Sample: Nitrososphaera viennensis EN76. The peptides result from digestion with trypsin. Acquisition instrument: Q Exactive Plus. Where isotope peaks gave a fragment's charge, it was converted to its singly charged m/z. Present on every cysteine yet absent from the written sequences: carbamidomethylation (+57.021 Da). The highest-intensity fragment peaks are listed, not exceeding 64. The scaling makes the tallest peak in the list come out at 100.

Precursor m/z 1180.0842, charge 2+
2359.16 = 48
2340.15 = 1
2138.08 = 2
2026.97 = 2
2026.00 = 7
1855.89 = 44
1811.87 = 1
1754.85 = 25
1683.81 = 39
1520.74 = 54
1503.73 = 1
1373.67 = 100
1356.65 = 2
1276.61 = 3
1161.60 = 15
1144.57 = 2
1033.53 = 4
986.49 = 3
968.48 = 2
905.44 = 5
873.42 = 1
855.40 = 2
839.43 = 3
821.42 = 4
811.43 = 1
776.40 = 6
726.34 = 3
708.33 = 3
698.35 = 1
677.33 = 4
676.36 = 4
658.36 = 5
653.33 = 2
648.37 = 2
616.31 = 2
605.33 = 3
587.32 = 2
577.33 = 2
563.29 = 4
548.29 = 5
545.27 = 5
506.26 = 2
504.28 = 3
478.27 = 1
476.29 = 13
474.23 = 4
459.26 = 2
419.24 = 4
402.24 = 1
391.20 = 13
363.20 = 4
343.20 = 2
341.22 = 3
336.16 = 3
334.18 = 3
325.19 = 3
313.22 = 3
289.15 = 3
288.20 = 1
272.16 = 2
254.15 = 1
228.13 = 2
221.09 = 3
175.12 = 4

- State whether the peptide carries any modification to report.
  No, none to report.

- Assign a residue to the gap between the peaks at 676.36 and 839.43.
  With a residue mass of 163.06, tyrosine (Y) matches the gap of 163.07.

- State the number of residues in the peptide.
  A total of 20 residues.

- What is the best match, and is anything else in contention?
  YGIGITAYFPDQKEVEEMIR [99%]

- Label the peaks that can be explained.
  175.12 y1, 221.09 b2, 228.13 GIG internal, 254.15 GIT-18 internal, 272.16 GIT internal, 288.20 y2, 334.18 b3, 336.16 TAY internal, 341.22 GIGI internal, 343.20 GITA internal, 363.20 a4, 391.20 b4, 419.24 y3, 476.29 a5, 504.28 b5, 548.29 y4, 577.33 a6, 587.32 b6-18, 605.33 b6, 648.37 a7, 658.36 b7-18, 676.36 b7, 677.33 y5, 776.40 y6, 811.43 a8, 821.42 b8-18, 839.43 b8, 905.44 y7, 968.48 b9-18, 986.49 b9, 1033.53 y8, 1144.57 y9-17, 1161.60 y9, 1276.61 y10, 1356.65 y11-17, 1373.67 y11, 1520.74 y12, 1683.81 y13, 1754.85 y14, 1811.87 b16, 1855.89 y15, 2026.00 y17, 2359.16 parent

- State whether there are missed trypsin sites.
  1 skipped, after K13.